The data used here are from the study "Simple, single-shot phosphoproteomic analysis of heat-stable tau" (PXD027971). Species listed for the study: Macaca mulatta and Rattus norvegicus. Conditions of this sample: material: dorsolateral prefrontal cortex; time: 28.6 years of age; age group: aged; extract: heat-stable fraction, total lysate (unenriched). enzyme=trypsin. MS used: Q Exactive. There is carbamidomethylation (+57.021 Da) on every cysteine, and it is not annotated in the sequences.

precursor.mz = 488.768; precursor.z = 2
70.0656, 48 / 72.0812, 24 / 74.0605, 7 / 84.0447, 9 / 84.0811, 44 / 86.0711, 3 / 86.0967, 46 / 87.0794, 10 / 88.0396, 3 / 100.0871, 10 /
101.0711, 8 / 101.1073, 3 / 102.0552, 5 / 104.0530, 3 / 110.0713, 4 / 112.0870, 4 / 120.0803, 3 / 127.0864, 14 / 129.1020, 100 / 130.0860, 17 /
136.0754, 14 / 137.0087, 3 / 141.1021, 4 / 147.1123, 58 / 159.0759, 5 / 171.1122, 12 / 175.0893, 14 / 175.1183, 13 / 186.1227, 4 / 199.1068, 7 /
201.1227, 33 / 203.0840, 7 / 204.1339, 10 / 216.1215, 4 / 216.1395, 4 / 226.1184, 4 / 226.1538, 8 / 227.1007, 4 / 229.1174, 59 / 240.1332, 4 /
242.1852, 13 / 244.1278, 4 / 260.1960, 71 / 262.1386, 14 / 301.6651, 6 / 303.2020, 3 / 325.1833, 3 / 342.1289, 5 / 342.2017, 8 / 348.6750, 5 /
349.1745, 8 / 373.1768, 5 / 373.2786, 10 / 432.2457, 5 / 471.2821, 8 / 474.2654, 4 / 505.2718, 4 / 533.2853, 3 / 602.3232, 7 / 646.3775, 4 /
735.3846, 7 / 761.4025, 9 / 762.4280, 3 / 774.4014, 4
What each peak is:
  72.0812 Imm-V
  74.0605 Imm-T
  84.0447 Imm-E-H2O
  84.0811 Imm-K-NH3
  86.0967 Imm-L/I
  88.0396 Imm-D
  101.1073 Imm-K
  102.0552 Imm-E
  129.1020 y1-H2O
  130.0860 y1-NH3
  147.1123 y1
  186.1227 y2-H2O
  199.1068 b2-NH3
  204.1339 y2
  303.2020 y3
  432.2457 y4
  646.3775 y6
  761.4025 y7
Sequence: SKDLTEVGK
Conf.: 99%
Mods: none | Chemical formula: C41H73N11O16 | Precursor neutral mass: 975.521 Da